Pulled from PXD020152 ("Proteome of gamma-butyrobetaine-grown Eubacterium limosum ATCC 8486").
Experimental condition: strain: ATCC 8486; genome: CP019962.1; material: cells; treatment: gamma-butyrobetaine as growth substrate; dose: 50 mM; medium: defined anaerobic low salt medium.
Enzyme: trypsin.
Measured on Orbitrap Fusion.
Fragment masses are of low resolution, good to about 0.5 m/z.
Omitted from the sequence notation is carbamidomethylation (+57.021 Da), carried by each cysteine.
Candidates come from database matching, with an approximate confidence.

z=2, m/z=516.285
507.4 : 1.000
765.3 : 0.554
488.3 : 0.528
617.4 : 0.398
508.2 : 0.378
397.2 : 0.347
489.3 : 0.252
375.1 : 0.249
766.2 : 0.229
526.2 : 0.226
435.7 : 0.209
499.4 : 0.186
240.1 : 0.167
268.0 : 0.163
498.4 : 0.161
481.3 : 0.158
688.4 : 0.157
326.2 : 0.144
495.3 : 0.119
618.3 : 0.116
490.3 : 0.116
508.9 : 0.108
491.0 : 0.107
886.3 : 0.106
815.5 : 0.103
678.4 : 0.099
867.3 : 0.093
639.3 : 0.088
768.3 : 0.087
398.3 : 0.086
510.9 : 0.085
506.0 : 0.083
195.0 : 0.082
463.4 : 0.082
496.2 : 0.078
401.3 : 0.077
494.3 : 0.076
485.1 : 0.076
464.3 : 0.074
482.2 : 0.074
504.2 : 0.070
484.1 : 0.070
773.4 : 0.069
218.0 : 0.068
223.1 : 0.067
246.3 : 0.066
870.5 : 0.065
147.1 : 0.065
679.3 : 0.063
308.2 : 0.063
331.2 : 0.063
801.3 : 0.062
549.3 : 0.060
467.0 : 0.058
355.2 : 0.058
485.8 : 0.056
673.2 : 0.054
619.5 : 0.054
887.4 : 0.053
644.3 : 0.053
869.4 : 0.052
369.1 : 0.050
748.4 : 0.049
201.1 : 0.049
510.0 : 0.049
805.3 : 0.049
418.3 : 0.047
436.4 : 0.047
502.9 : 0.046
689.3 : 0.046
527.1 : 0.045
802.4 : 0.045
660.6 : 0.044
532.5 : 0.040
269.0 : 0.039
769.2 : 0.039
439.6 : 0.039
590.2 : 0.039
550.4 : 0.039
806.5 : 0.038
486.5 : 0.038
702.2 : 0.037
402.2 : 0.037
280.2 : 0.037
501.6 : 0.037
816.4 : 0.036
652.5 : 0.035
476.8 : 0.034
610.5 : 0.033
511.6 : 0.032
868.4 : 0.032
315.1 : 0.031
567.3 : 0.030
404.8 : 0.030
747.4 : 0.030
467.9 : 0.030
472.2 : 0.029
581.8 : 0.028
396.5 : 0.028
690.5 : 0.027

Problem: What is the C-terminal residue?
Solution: K = lysine.

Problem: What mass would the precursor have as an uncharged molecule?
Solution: The value is 1030.555 Da, the product of (m/z − 1.00728) and 2.

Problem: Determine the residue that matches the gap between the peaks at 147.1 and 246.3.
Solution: For a gap of 99.2, the match is valine (V), with residue mass 99.1.

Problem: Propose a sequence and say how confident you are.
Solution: ETLAELEVK - 99%

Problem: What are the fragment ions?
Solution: y1 at 147.1, y2 at 246.3, y3 at 375.1, y4 at 488.3, y5 at 617.4, y6 at 688.4, b3-H2O at 326.2, b4-H2O at 397.2, b5-H2O at 526.2, b6-H2O at 639.3, b7-H2O at 768.3, b8-H2O at 867.3, prec-H2O++ at 507.4, b4-H2O isotope at 398.3, b5-H2O isotope at 527.1, y5 isotope at 618.3, y6 isotope at 689.3, b7-H2O isotope at 769.2, b8-H2O isotope at 868.4

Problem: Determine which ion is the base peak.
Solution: m/z 507.4, ion prec-H2O++, the whole peptide after loss of water.

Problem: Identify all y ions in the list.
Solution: y1, y2, y3, y4, y5 and y6.

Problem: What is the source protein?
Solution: UDP-N-acetylmuramoylalanine--D-glutamate ligase (murD, A0AAC9QXR6), residues 48 to 56.

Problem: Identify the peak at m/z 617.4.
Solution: The ion y5 accounts for m/z 617.4: the last 5 residues (ELEVK), charge 1+.